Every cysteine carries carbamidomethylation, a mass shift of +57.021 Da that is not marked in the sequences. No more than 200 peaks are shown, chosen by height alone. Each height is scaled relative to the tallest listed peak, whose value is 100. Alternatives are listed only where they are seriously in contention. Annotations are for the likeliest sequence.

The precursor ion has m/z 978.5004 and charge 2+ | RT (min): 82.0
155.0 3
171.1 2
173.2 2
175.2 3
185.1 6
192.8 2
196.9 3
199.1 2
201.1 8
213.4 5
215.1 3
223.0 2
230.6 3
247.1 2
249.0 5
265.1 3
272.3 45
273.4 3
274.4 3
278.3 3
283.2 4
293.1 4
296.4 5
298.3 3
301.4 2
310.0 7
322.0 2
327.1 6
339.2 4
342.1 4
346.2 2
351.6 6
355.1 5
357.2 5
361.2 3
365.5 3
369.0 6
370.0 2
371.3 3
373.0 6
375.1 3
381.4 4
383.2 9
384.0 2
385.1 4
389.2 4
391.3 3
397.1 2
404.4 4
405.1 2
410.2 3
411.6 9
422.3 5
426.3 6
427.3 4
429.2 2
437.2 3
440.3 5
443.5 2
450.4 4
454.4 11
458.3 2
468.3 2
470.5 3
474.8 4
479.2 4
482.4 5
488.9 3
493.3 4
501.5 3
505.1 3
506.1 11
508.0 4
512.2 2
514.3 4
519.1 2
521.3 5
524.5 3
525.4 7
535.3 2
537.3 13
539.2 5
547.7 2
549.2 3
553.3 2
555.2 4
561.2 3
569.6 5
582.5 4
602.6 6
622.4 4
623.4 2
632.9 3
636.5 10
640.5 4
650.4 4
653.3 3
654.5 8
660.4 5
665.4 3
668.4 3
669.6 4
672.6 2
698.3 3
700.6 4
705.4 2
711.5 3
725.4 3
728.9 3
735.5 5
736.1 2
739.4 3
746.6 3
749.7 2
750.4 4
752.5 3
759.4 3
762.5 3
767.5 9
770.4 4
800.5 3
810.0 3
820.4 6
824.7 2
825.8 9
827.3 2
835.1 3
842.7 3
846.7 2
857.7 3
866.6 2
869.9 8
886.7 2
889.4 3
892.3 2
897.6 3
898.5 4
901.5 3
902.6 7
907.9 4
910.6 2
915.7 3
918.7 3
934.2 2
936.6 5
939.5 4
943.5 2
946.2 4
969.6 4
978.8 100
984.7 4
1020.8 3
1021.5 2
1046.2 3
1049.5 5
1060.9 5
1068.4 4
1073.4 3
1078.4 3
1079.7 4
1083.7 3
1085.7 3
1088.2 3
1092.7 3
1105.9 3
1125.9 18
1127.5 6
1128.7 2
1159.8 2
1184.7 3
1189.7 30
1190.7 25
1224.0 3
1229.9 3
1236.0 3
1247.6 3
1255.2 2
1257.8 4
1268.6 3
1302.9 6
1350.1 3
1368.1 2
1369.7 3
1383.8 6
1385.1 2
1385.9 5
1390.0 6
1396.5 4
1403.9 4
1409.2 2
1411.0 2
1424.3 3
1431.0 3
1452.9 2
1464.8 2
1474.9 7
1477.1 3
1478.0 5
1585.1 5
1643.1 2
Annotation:
175.2,y_1
272.3,y_2
665.4,y_5
936.6,y_8
1092.7,y_10
1189.7,y_11
1302.9,y_12
1403.9,y_13
1474.9,y_14
296.4,b_3
482.4,b_5
654.5,b_7
767.5,b_8
1020.8,b_11
1385.9,y_13-H2O
278.3,b_3-H2O
636.5,b_7-H2O
846.7,b_9-H2O
454.4,a_5
525.4,a_6
969.6,precursor-H2O^2+
1190.7,y_11 iso1
Call: VPVGEATLPGVTVAM(ox)MDPR - about even, 55%; VPVGEATLPGVTVAMM(ox)DPR - about even, 45%
The peaks do not settle the modification site.
Organism: Deinococcus radiodurans | Neutral mass: 1954.986 Da

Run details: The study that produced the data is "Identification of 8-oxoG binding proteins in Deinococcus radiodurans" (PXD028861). The sample was sourced from Deinococcus radiodurans R1 = ATCC 13939 = DSM 20539. Digestion enzyme: trypsin. The data were collected using HCD fragmentation. MS2 resolution: low (0.5 m/z tolerance).